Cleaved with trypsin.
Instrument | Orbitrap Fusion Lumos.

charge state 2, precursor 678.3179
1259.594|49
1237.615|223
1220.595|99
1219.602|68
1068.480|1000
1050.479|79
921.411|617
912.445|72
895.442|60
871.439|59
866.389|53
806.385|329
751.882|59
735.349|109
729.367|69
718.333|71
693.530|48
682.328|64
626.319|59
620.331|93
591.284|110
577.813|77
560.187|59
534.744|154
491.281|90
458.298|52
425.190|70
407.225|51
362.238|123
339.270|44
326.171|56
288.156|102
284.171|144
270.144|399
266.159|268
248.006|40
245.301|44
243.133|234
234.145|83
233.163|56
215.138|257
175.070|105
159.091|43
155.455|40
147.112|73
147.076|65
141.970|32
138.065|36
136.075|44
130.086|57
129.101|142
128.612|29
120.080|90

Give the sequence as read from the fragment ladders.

The precursor is at m/z 678.3179, its charge is 2+, and its neutral mass is 1354.621 Da.

y series read C-terminus first; origin at water plus a proton (19.018):
y1 147.112: +128.094 = K
y2 234.145: +87.033 = S
y3 362.238: +128.093 = K
y4 491.281: +129.043 = E
y6 735.349: +244.068 = a gap, perhaps D + E
y7 806.385: +71.036 = A
y8 921.411: +115.026 = D
y9 1068.480: +147.069 = F
Between the last y ion and the whole peptide (MH+): 287.15 = a gap, perhaps M + R

Starting from a proton (1.007), the b series reads from the N-terminus:
b2 175.070: +174.063 = a gap consistent with S + S
b3 288.156: +113.086 = L/I

That gives <gap 174.063>LFDA<gap 244.068>EKSK; these steps do not settle the rest. Read L as L or I.

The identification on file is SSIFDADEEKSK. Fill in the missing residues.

174.063 Da is SS, whose residues add up to 174.064.
244.068 Da is DE, whose residues add up to 244.070.
Calculated mass 1354.625 Da; observed 1354.621 Da.

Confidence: 99%
Assigned peaks:
120.08  Imm-F
129.10  y1-H2O
130.09  y1-NH3
147.08  a2
147.11  y1
175.07  b2
234.15  y2
270.14  b3-H2O
288.16  b3
362.24  y3
491.28  y4
534.74  y9²⁺
591.28  y10²⁺
735.35  y6
806.39  y7
921.41  y8
1068.48  y9